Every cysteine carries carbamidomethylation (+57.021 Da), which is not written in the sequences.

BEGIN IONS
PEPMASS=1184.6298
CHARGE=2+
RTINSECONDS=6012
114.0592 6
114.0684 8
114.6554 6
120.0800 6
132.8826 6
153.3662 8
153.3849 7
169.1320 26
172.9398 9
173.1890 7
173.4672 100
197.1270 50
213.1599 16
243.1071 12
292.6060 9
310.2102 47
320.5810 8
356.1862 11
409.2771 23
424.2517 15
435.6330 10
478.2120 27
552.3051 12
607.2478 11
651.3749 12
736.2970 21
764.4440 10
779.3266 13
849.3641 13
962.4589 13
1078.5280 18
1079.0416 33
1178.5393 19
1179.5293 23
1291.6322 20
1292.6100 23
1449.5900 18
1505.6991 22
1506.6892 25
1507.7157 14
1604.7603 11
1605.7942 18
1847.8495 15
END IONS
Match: VLPVINQVDVLTDLLEEGNCK - 99%
PTMs: only the fixed ones | Formula: C103H174N26O35S | Calculated mass: 2367.2356 Da | Matched intensity: 37% | Bond coverage: 12 of 20 | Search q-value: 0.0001
Fragment ions: 310.2102 (b3); 478.2120 (y4); 409.2771 (b4); 1505.6991 (y13); 736.2970 (y6); 1291.6322 (y11); 1178.5393 (y10); 1078.5280 (y19^2+); 213.1599 (b2); 424.2517 (internal PVIN); 849.3641 (y7); 962.4589 (y8); 651.3749 (internal PVINQV); 1604.7603 (y14); 607.2478 (y5)

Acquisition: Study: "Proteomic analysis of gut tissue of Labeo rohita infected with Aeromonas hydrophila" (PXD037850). The sample comes from Labeo rohita. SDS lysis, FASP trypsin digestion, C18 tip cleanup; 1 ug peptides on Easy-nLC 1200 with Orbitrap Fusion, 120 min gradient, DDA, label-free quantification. Experimental condition: material: intestine tissue; treatment: vehicle (PBS injection); time: 48 hours post infection. The proteins underwent trypsin digestion. Mass spectrometer: Orbitrap Fusion. Fragmentation method: HCD.